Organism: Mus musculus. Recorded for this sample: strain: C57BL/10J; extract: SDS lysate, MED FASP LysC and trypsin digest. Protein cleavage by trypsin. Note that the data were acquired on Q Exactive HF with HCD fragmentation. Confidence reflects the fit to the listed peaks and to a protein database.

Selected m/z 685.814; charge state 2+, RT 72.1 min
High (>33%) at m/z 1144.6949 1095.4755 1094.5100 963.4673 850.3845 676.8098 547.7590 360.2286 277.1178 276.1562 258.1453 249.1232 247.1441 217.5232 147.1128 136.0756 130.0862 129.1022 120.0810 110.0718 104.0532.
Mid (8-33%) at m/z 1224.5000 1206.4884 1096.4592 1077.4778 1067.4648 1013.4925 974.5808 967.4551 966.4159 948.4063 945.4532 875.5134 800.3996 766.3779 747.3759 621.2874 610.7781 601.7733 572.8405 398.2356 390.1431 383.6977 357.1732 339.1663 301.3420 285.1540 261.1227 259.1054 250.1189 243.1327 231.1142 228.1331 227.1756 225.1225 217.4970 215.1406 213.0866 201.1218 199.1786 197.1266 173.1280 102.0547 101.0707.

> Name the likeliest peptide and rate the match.
EFMLCRWEEK (very strong)

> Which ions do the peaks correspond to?
- y1, 147.1128
- y2, 276.1562
- y5, 747.3759
- y6, 850.3845
- y7, 963.4673
- y8, 1094.5100
- y8++, 547.7590
- y9++, 621.2874
- b2, 277.1178
- b7, 966.4159
- b8, 1095.4755
- b9, 1224.5000
- y1-H2O, 129.1022
- y1-NH3, 130.0862
- y2-H2O, 258.1453
- y7-H2O, 945.4532
- b2-H2O, 259.1054
- b3-H2O, 390.1431
- b7-H2O, 948.4063
- b9-H2O, 1206.4884
- a1, 102.0547
- a2, 249.1232
- prec-H2O++, 676.8098
- imm. M, 104.0532
- imm. F, 120.0810

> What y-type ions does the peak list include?
y1, y2, y5, y6, y7, y8 and y9.

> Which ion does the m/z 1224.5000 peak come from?
m/z: 1224.5000 | Ion: b9 | Description: the first 9 residues (EFMLCRWEE), charge 1+

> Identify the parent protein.
NADH dehydrogenase [ubiquinone] 1 alpha subcomplex subunit 8 (Ndufa8, Q9DCJ5), residues 42 to 51.

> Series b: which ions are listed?
b2, b7, b8 and b9.